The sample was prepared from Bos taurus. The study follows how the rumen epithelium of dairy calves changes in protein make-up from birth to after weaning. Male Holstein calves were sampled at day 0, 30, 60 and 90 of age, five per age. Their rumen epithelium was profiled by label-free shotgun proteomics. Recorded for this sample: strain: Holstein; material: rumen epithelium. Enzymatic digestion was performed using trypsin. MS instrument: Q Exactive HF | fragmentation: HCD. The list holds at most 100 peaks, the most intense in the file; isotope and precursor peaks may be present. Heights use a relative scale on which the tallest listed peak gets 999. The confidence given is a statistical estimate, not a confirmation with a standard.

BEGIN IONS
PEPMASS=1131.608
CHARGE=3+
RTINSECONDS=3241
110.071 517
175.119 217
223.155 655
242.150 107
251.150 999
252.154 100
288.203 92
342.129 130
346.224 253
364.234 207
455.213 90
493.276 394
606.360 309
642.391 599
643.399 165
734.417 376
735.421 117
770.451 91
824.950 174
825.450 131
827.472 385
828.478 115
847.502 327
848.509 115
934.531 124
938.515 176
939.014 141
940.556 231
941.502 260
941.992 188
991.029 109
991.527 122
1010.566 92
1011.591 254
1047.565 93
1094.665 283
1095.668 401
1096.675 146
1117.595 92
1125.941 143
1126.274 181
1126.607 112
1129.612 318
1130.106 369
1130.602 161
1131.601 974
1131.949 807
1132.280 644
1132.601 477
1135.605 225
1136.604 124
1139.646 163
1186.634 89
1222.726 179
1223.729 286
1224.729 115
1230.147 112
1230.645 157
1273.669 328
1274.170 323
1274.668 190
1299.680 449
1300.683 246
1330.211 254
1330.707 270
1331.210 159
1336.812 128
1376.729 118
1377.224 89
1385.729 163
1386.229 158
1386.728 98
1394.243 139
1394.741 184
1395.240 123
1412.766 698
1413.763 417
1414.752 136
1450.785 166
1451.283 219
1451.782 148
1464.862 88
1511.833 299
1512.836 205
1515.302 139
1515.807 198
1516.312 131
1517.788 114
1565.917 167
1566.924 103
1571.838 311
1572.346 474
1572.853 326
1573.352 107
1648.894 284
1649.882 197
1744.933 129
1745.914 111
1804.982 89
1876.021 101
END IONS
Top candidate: HLLELQLSSNPLGDAGVHVLC[+57.0215]QALGQPGTVLR (prob. 99%)
Mods: carbamidomethylation on C21 | Cleavages seen: 23 of 31 | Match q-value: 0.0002 | Protein match: Ribonuclease inhibitor (RNH1, A0AAA9SSX1) | Residues: 411-442 | Precursor neutral mass: 3391.802 Da | Order taken from the database: H1-L2, P11-D14, G16-V17, P27-V30
Ion assignments: 175.12 y1 | 288.20 y2 | 642.39 y6 | 770.45 y7 | 827.47 y8 | 940.56 y9 | 1011.59 y10 | 1139.65 y11 | 1299.68 y12 | 1412.77 y13 | 1511.83 y14 | 1648.89 y15 | 824.95 y15++ | 1804.98 y17 | 1876.02 y18 | 938.52 y18++ | 1129.61 y22++ | 1186.63 y23++ | 1230.15 y24++ | 1273.67 y25++ | 1330.21 y26++ | 1394.24 y27++ | 1450.79 y28++ | 1515.30 y29++ | 1571.84 y30++ | 251.15 b2 | 364.23 b3 | 493.28 b4 | 606.36 b5 | 734.42 b6 | 847.50 b7 | 934.53 b8 | 1135.61 b10 | 1517.79 b14 | 1744.93 b17 | 941.50 b18++ | 991.03 b19++ | 1047.57 b20++ | 346.22 b3-H2O | 1117.60 b10-H2O | 1385.73 b13-NH3 | 223.16 a2 | 1131.60 precursor+++ | 242.15 int. LQ | 110.07 H immonium | 252.15 b2 iso1 | 643.40 y6 iso1 | 735.42 b6 iso1 | 825.45 y15++ iso1 | 828.48 y8 iso1 | 848.51 b7 iso1 | 939.01 y18++ iso1 | 991.53 b19++ iso1 | 1130.11 y22++ iso1 | 1130.60 y22++ iso2 | 1136.60 b10 iso1 | 1230.65 y24++ iso1 | 1274.17 y25++ iso1 | 1274.67 y25++ iso2 | 1300.68 y12 iso1 | 1330.71 y26++ iso1 | 1331.21 y26++ iso2 | 1386.73 b13-NH3 iso1 | 1394.74 y27++ iso1 | 1395.24 y27++ iso2 | 1413.76 y13 iso1 | 1451.28 y28++ iso1 | 1451.78 y28++ iso2 | 1512.84 y14 iso1 | 1515.81 y29++ iso1 | 1516.31 y29++ iso2 | 1572.35 y30++ iso1 | 1572.85 y30++ iso2 | 1573.35 y30++ iso3